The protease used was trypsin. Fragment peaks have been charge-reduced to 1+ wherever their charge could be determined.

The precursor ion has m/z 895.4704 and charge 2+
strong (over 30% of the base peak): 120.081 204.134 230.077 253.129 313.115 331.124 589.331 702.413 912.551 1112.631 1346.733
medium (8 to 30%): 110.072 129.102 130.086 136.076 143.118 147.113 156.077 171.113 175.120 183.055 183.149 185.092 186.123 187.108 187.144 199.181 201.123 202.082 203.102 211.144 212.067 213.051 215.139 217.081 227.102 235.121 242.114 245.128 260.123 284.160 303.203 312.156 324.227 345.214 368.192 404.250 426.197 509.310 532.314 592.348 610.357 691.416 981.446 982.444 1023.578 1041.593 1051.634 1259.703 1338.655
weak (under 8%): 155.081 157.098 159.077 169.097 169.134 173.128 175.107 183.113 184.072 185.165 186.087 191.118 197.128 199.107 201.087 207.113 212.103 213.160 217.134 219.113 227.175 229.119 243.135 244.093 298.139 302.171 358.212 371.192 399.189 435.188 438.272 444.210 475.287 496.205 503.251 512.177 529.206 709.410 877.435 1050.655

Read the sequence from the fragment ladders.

The precursor at m/z 895.4704 with charge 2+ has a neutral mass of 1788.926 Da.

The y ladder begins at 19.018 (water plus a proton) and is read from the C-terminus:
y1 147.113: +128.095 = K
y2 204.134: +57.021 = G
y3 303.203: +99.069 = V
y4 404.250: +101.047 = T
y5 475.287: +71.037 = A
y6 532.314: +57.027 = G
y7 589.331: +57.017 = G
y8 702.413: +113.082 = L/I
y10 912.551: +210.138 = a gap (could be L/I + P, in either order)
y11 1041.593: +129.042 = E
y12 1112.631: +71.038 = A
y13 1259.703: +147.072 = F
y14 1346.733: +87.030 = S
Remaining mass between the last y ion and MH+: 443.20 = a stretch that the mass alone does not identify

From the N-terminus, the b series, with one proton (1.007) as its origin:
b2 230.077: +229.070 = a gap (could be D + N, in either order)
b3 331.124: +101.047 = T
b4 444.210: +113.086 = L/I

These steps get as far as (229.070 Da)TLSFAE(210.138 Da)LGGATVGK, leaving the gaps open. Each L may be isoleucine.

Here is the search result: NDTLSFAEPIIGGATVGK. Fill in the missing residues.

ND accounts for the 229.070 gap (calc. 229.070).
PI accounts for the 210.138 gap (calc. 210.137).
Total: 1788.926 Da calculated, 1788.926 Da from the precursor.

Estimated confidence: confident, 99%
Ions assigned: y1 +K 147.113 | y2 +G 204.134 | y3 +V 303.203 | y4 +T 404.250 | y5 +A 475.287 | y6 +G 532.314 | y7 +G 589.331 | y8 +I 702.413 | y10 +PI 912.551 | y11 +E 1041.593 | y12 +A 1112.631 | y13 +F 1259.703 | y14 +S 1346.733 | b2 +ND 230.077 | b3 +T 331.124 | b4 +L 444.210 | y1-H2O 129.102 | y1-NH3 130.086 | y2-H2O 186.123 | y2-NH3 187.108 | y11-H2O 1023.578 | b2-H2O 212.067 | b2-NH3 213.051 | b3-H2O 313.115 | b4-H2O 426.197 | a2 202.082 | internal IG-CO 143.118 | internal VG 157.098 | internal IG 171.113 | internal LS-CO 173.128 | internal LS-H2O 183.113 | internal PI-CO 183.149 | internal GGA 186.087 | internal TL-CO 187.144 | internal FA-CO 191.118 | internal TL-H2O 197.128 | internal EP-CO 199.107 | internal II-CO 199.181 | internal AE 201.087 | internal LS 201.123 | internal PI 211.144 | internal TL 215.139 | internal DT 217.081 | internal FA 219.113 | internal EP 227.102 | internal II 227.175 | internal TLS-H2O 284.160 | internal AEP 298.139 | internal TLS 302.171 | internal PII 324.227 | internal SFAE 435.188 | internal PIIGG 438.272 | internal PIIGGA 509.310 | imm. F 120.081